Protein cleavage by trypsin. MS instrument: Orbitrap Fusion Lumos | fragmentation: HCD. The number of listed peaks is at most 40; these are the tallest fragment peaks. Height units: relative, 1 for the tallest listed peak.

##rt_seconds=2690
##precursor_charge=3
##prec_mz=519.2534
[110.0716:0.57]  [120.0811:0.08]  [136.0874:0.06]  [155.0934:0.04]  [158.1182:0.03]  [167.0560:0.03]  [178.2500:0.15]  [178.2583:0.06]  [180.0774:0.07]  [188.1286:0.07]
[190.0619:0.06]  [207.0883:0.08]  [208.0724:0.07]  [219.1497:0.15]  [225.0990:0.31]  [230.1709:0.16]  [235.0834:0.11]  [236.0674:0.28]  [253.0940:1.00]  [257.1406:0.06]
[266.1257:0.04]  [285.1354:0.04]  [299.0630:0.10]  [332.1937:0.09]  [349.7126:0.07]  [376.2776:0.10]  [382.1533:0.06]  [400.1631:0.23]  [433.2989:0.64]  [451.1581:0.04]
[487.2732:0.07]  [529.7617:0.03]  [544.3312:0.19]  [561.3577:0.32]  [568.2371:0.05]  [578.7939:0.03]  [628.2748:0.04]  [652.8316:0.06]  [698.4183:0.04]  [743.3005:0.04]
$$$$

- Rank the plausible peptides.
  DHFVEDDHQGK(+229.16) (99%)

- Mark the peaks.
  110.0716 imm(H), 120.0811 imm(F), 225.0990 a2+, 230.1709 whole tag, 235.0834 b2-H2O+, 253.0940 b2+, 257.1406 int. HF-CO, 266.1257 int. HQ, 285.1354 int. HF, 349.7126 y4++, 376.2776 y1+, 382.1533 b3-H2O+, 400.1631 b3+, 433.2989 y2+, 544.3312 y3-NH3+, 561.3577 y3+, 578.7939 y8++, 628.2748 b5+, 698.4183 y4+, 743.3005 b6+

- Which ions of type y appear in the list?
  y1, y2, y3, y4 and y8.

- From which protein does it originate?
  4Fe-4S ferredoxin iron-sulfur binding domain protein (Dhaf_4270, B8FUK5), residues 257 to 267.

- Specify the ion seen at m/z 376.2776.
  The peak at m/z 376.2776 is y1+: the last residue (K), charge 1+.

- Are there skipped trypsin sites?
  No missed sites.